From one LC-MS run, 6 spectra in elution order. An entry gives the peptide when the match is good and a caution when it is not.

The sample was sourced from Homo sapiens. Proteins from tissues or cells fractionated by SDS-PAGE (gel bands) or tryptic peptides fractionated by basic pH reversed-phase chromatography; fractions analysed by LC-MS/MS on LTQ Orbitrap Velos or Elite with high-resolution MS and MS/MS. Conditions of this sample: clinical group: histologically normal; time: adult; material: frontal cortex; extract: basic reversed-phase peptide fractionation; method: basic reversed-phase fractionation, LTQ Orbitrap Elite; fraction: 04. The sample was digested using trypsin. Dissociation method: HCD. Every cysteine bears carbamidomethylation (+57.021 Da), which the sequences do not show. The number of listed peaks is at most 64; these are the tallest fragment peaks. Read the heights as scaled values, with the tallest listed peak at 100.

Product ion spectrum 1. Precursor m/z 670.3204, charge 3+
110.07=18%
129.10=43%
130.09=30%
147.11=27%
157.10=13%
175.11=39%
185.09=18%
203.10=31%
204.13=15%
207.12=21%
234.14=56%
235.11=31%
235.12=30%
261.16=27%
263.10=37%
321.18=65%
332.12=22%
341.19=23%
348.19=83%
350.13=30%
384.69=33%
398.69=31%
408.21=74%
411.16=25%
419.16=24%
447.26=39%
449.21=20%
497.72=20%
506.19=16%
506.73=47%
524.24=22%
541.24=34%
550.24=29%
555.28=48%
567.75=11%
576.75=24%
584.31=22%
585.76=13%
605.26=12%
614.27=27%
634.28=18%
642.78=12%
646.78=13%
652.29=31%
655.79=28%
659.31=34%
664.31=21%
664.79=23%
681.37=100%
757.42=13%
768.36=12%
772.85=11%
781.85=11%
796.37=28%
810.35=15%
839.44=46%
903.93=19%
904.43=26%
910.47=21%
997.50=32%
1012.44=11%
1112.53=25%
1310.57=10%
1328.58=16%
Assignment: TTANRN(deam)HTDSAGTPHVSGGK (confidence 60%); alternatively TTAN(deam)RNHTDSAGTPHVSGGK (confidence 40%)
Localization is not certain.
From protein: Sickle tail protein homolog (KIAA1217, Q5T5P2)
Protein positions: 601-620
Precursor neutral mass: 2007.939 Da
Explained peaks (best match):
y7+	681.37
y4+	348.19
b9++	506.73
y9+	839.44
y1-H2O+	129.10
a2+	175.11
y5+	447.26
b6+	659.31
b10-H2O++	541.24
y11+	997.50
b7++	398.69
b2+	203.10
y1-NH3+	130.09
int. PH	235.12
b10++	550.24
b13-H2O++	655.79
b7+	796.37
y1+	147.11
y3+	261.16
b12++	614.27
y18++ isotope	904.43
y12+	1112.53
b11-H2O++	576.75
b13++	664.79
y7++	341.19
y6+	584.31
y10+	910.47
int. PH-CO	207.12
prec-H2O+++	664.31
b9-H2O++	497.72
b8++	449.21
y18++	903.93
b2-H2O+	185.09
H immonium	110.07
b13+	1328.58
y2+	204.13
b11++	585.76
b12-H2O++	605.26
b15++	781.85
b9+	1012.44
b15-H2O++	772.85
b13-H2O+	1310.57

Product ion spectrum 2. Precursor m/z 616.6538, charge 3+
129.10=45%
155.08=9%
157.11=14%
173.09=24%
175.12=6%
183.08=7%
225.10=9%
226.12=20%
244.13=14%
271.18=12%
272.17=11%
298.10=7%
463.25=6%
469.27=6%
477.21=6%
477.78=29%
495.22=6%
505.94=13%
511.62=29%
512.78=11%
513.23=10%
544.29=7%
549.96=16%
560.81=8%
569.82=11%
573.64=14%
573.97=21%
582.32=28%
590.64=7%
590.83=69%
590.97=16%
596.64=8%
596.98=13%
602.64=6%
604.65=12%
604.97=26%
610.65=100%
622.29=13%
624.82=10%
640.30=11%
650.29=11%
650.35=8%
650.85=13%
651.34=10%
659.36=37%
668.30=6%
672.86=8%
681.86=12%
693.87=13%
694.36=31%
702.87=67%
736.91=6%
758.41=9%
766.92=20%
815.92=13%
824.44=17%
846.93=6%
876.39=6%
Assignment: EADKSHPEQRELRPR (confidence 99%)
Elemental formula: C76H126N28O26
Precursor mass error: -0.1 ppm
Cleavages seen: 10 of 14
From protein: Na(+)/H(+) exchange regulatory cofactor NHE-RF1 (NHERF1, O14745)
Protein positions: 139-153
Precursor neutral mass: 1846.940 Da
Explained peaks:
prec-H2O+++	610.65
y9++	590.83
y11++	702.87
y10++	659.36
y11-NH3++	694.36
y7++	477.78
y12+++	511.62
y9-NH3++	582.32
a2+	173.09
y14+++ isotope	573.97
y12++	766.92
y13++	824.44
y13+++	549.96
int. DK	244.13
y1-H2O+	157.11
y14+++	573.64
y13-NH3++	815.92
y10-NH3++	650.85
y11-H2O++	693.87
y4++	271.18
y2+	272.17
a6+	640.30
b6-H2O+	650.29
b5-H2O+	513.23
y12-NH3++	758.41
int. SH	225.10
y10-H2O++	650.35
b3-H2O+	298.10
b2-H2O+	183.08
b8-H2O+	876.39
b6+	668.30
y1+	175.12
y7-NH3++	469.27

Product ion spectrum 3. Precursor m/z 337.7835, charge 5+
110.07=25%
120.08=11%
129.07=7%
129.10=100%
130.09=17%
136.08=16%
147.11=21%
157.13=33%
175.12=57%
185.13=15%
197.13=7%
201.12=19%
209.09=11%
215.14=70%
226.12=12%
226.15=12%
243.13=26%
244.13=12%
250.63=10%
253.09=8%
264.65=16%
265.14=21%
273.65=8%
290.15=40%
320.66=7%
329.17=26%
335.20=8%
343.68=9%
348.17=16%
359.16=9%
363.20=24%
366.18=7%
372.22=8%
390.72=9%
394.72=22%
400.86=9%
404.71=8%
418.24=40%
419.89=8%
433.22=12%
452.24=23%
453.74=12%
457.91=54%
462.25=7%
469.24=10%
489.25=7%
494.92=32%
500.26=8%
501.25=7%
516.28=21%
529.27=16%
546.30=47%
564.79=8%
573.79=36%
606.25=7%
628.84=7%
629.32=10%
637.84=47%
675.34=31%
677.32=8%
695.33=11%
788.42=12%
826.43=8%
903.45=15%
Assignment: ALEPKDKDLEQKDR (confidence 99%)
Elemental formula: C71H121N21O26
Precursor mass error: +1.2 ppm
Cleavages seen: 12 of 13
From protein: Microtubule-associated protein 1A (MAP1A, P78559)
Protein positions: 1470-1483
Precursor neutral mass: 1683.881 Da
Explained peaks:
int. LE-CO	215.14
y1+	175.12
y11+++	457.91
y10++	637.84
y4+	546.30
y2+	290.15
y3+	418.24
y9++	573.79
a2+	157.13
y5+	675.34
y5-H2O++	329.17
int. LE	243.13
y6++	394.72
y8++	516.28
y4-NH3++	265.14
y4-NH3+	529.27
y4-H2O++	264.65
b2+	185.13
y7+	903.45
int. KD	244.13
y6+	788.42
int. PK	226.15
y10-NH3++	629.32
int. DKD	359.16
int. KDK	372.22
y9-H2O++	564.79
y4++	273.65
y10-H2O++	628.84

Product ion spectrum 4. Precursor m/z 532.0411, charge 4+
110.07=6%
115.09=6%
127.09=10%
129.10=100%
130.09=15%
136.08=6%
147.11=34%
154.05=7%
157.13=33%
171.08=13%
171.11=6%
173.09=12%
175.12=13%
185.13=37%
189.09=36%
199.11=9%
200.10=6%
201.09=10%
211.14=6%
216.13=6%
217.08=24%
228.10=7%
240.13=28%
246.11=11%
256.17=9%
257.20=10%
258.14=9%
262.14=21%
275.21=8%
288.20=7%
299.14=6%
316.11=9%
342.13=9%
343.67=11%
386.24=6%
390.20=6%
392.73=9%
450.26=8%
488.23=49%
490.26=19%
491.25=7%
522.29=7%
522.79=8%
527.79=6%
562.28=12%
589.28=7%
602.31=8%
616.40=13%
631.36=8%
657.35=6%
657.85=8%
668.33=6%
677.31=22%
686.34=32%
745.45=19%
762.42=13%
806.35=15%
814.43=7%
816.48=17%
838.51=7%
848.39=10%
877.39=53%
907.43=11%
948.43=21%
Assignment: SEEKKPLLEEKKPTPEDK (confidence 99%)
Elemental formula: C93H157N23O33
Precursor mass error: +1.8 ppm
Cleavages seen: 10 of 17
From protein: Protein piccolo (PCLO, Q9Y6V0)
Protein positions: 1229-1246
Precursor neutral mass: 2124.135 Da
Explained peaks:
y1-H2O+	129.10
y4+	488.23
a2+	189.09
y1+	147.11
y6+	686.34
b2+	217.08
y2+	262.14
y1-NH3+	130.09
y13++	762.42
y6++	343.67
int. PED	342.13
b5+	602.31
y11++ isotope	657.85
y7+	814.43
y5+	589.28
y6-H2O+	668.33
b9++	527.79
y11++	657.35
int. EKK	386.24

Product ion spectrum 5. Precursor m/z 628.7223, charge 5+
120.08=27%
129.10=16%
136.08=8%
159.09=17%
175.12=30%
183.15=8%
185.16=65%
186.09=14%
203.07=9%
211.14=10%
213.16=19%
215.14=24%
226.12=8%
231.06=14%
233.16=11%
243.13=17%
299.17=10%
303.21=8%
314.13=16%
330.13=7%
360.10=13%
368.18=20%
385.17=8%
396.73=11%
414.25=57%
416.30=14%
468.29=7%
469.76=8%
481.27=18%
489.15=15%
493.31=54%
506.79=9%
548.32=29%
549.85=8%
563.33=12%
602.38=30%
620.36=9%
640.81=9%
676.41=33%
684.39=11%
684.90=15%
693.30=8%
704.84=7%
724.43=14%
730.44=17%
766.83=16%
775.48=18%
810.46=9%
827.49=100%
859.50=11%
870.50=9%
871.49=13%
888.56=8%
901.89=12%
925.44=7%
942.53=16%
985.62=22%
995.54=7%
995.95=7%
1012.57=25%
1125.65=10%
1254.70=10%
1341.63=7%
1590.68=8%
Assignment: IVDDEEYEKKDNFFIELGQPQWLKR (confidence 90%)
Elemental formula: C144H215N35O44
Precursor mass error: +2.8 ppm
Cleavages seen: 11 of 24
From protein: Sodium/calcium exchanger 2 (SLC8A2, Q9UPR5)
Protein positions: 595-619
Precursor neutral mass: 3138.575 Da
Explained peaks:
y6+	827.49
a2+	185.16
y6++	414.25
y4+	602.38
y1+	175.12
F immonium	120.08
y8+	1012.57
int. IE-CO	215.14
b2+	213.16
int. IE	243.13
W immonium	159.09
y5+	730.44
y11++ isotope	684.90
int. DDEE	489.15
int. GQ	186.09
y3+	416.30
int. DD	231.06
int. DDE	360.10
y9++	563.33
y11++	684.39
y10+	1254.70
y9+	1125.65
int. LGQ	299.17
y8++	506.79
y6-NH3+	810.46
int. DD-CO	203.07
y2+	303.21
int. QP	226.12
y7-NH3++	469.76
Y immonium	136.08
y8-NH3+	995.54
int. VDD	330.13

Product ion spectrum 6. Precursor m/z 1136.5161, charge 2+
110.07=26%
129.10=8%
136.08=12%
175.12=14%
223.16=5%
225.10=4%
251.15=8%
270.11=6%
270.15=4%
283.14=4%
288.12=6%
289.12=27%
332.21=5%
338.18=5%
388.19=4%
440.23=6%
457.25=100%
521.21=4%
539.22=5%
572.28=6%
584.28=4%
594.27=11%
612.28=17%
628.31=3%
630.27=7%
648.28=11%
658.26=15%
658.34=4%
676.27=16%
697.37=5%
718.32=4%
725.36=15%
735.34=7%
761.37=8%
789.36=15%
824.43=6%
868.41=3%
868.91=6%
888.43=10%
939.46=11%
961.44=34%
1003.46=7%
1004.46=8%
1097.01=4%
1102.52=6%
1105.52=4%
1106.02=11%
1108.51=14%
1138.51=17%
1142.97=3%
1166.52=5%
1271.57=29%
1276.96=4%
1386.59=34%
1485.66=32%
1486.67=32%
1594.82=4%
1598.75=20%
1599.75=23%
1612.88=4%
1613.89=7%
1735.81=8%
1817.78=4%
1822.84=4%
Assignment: (ac)-IMYSHLVDYFPEYDGPQR (confidence 90%)
Elemental formula: C105H146N24O31S
Precursor mass error: -5.7 ppm
Cleavages seen: 12 of 17
From protein: Guanine nucleotide-binding protein G(q) subunit alpha (GNAQ, P50148)
Protein positions: 283-300
Precursor neutral mass: 2271.018 Da
Explained peaks:
y4+	457.25
y8+	961.44
y11+	1386.59
y12+ isotope	1486.67
y12+	1485.66
y10+	1271.57
H immonium	110.07
y13+ isotope	1599.75
y13+	1598.75
y9+	1108.51
y1+	175.12
Y immonium	136.08
y14+	1735.81
int. HL	251.15
y6+	735.34
y14++ isotope	868.91
y5+	572.28
int. DGP	270.11
y4-NH3+	440.23
int. SHL	338.18
int. HL-CO	223.16
y15+	1822.84
y6-NH3+	718.32
int. SH	225.10
int. GPQ	283.14
y14++	868.41